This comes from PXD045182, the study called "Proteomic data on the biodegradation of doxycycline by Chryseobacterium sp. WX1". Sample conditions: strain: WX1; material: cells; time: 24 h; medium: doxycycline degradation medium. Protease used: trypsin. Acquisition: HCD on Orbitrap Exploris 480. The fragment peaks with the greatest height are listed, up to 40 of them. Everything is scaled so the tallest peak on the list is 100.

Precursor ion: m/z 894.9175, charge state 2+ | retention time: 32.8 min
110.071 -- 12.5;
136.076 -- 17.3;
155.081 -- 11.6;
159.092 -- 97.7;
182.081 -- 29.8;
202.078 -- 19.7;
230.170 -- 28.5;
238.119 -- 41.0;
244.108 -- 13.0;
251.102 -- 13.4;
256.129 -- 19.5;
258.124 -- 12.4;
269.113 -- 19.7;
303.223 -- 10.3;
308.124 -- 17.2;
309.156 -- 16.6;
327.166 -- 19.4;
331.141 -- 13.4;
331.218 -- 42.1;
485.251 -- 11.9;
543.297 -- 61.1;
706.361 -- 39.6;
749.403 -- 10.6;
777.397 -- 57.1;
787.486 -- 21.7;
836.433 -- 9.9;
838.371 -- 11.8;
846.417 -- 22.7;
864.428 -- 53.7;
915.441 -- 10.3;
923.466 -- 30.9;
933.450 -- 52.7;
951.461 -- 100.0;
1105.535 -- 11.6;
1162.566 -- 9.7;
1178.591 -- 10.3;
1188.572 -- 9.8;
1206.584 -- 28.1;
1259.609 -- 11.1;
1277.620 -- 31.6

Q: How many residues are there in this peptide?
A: Peptide length = 15 residues.

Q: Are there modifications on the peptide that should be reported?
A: Yes (a TMT 6/10/11-plex tag on the N-terminus).

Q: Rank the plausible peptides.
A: [TMT6plex]-TPDYASSPGTAWGSY [99%]

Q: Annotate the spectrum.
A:
mz,ion
182.081,y1
269.113,y2
838.371,y8
331.218,b1
543.297,b3
706.361,b4
777.397,b5
864.428,b6
951.461,b7
1105.535,b9
1206.584,b10
1277.620,b11
251.102,y2-18
308.124,y3-18
846.417,b6-18
933.450,b7-18
1188.572,b10-18
1259.609,b11-18
303.223,a1
749.403,a5
836.433,a6
923.466,a7
1178.591,a10
155.081,PG internal
238.119,PGT-18 internal
244.108,WG internal
256.129,PGT internal
258.124,AW internal
327.166,PGTA internal
331.141,WGS internal
136.076,imm Y
159.092,imm W
230.170,whole tag

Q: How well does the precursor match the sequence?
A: Theory gives m/z 894.9175; the error is then 0.0 ppm.

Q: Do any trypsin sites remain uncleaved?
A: Zero.

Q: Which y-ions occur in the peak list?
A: y1, y2 and y8.

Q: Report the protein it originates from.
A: T9SS type A sorting domain-containing protein (EU348_02120, A0A411DI76, Chryseobacterium indologenes), residues 155 to 169.